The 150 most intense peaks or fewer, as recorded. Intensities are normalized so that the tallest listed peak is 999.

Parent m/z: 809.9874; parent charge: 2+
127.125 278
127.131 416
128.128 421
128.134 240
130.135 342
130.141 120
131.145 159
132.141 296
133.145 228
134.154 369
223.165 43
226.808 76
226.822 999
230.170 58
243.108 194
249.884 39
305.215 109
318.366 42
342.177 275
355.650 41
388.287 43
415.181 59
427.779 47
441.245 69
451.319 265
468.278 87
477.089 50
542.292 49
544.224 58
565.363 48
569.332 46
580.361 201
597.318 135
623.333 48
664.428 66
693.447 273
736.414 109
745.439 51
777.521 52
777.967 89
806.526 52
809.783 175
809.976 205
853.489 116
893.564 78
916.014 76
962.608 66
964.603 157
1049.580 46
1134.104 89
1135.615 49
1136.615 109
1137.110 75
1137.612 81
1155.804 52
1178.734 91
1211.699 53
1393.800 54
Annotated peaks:
451.319 y1
580.361 y2
693.447 y3
806.526 y4
893.564 y5
964.603 y6
1178.734 y8
243.108 b2
342.177 b3
441.245 b4
542.292 b5
305.215 whole tag
127.125 tag reporter
127.131 tag reporter
128.128 tag reporter
128.134 tag reporter
130.135 tag reporter
130.141 tag reporter
131.145 tag reporter
132.141 tag reporter
133.145 tag reporter
134.154 tag reporter
Best hit: NQVVTLASIIEK(+304.21) (prob. 0.99)
PTMs: a TMTpro tag on K12
Chemical formula: C66[13C]7H128N16[15N]2O22
Monoisotopic mass: 1617.9626 Da
Precursor error: -1.5 ppm
Bonds covered: 10 of 11
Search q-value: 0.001
Protein's organism: Bdellovibrio bacteriovorus
Precursor neutral mass: 1617.960 Da
Order taken from the database: N1-Q2

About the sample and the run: Digestion of the proteins employed trypsin. Data were collected on Orbitrap Fusion Lumos.